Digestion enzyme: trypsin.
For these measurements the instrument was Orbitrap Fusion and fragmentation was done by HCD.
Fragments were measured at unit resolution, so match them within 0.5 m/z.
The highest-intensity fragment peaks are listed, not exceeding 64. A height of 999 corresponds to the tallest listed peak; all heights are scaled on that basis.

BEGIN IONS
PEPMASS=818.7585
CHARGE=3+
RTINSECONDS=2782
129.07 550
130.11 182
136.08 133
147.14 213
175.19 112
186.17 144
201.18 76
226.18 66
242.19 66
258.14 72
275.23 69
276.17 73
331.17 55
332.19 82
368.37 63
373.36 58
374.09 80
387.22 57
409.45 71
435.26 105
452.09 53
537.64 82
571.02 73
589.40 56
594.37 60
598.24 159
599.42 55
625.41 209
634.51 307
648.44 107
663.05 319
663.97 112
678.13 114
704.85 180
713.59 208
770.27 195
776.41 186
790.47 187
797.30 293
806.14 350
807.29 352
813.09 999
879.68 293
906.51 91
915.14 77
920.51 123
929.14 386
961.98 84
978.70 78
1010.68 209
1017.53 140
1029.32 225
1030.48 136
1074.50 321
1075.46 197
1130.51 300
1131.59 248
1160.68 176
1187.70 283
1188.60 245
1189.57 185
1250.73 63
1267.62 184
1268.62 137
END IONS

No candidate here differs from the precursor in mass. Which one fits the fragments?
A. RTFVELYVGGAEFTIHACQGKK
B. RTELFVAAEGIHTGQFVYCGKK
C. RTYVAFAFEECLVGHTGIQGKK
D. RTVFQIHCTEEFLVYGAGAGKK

B, namely RTELFVAAEGIHTGQFVYCGKK. Tally of matched b and y ions: 6 for A, 24 for B, 5 for C and 6 for D.

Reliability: confident
Assigned peaks: 129.07 (a1+ or y1-H2O+), 136.08 (imm(Y)), 147.14 (y1+), 258.14 (b2+), 275.23 (y2+), 332.19 (y3+), 387.22 (b3+), 409.45 (b7++), 435.26 (y4+), 537.64 (b15+++ or b10++), 594.37 (b11++), 598.24 (y5+), 599.42 (y5+ isotope), 625.41 (y11-H2O++), 634.51 (y11++), 663.05 (b12++), 704.85 (b13-NH3++ or b13-H2O++), 713.59 (b13++), 770.27 (b21+++), 806.14 (b15++), 813.09 (precursor-H2O+++), 879.68 (b16++), 929.14 (b17++), 1010.68 (b18++), 1017.53 (b9+), 1074.50 (b10+), 1075.46 (b10+ isotope), 1130.51 (y10+), 1131.59 (y10+ isotope), 1187.70 (b11+), 1188.60 (b11+ isotope), 1267.62 (y11+), 1268.62 (y11+ isotope)